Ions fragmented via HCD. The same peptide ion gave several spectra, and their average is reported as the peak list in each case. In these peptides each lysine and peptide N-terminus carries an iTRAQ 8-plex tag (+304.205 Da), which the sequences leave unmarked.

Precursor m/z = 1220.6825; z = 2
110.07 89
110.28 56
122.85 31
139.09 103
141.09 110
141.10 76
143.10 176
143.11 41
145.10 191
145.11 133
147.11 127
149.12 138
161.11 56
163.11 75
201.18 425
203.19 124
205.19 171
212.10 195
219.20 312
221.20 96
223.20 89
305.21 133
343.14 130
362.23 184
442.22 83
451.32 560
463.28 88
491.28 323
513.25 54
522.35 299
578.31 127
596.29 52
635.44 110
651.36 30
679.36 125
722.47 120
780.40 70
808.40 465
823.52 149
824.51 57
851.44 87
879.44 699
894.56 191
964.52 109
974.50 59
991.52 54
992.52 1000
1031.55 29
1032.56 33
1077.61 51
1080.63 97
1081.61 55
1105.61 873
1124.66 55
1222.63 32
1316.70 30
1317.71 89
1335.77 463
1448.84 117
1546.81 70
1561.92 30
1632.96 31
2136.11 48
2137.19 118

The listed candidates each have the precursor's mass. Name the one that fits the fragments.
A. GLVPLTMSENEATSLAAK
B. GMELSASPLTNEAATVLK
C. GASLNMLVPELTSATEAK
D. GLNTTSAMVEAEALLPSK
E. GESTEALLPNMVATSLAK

Chosen: E (GESTEALLPNMVATSLAK). Looking at matched b and y ions, we get 5 for A, 2 for B, 6 for C, 2 for D and 21 for E.

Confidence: 99%
Interpreted peaks: PN internal 212.10, tag ion 305.21, PNM internal 343.14, b_1 362.23, PNMV internal 442.22, y_1 451.32, a_2 463.28, b_2 491.28, PNMVA internal 513.25, y_2 522.35, b_3 578.31, y_3 635.44, a_4 651.36, b_4 679.36, y_4 722.47, a_5 780.40, b_5 808.40, y_5 823.52, y_5 isotope 824.51, a_6 851.44, b_6 879.44, y_6 894.56, a_7 964.52, b_7-18 974.50, b_7 992.52, y_17-17(2+) 1031.55, a_8 1077.61, b_8 1105.61, y_8 1124.66, b_10 1316.70, y_10 1335.77, y_11 1448.84, b_12 1546.81, y_12 1561.92, y_13 1632.96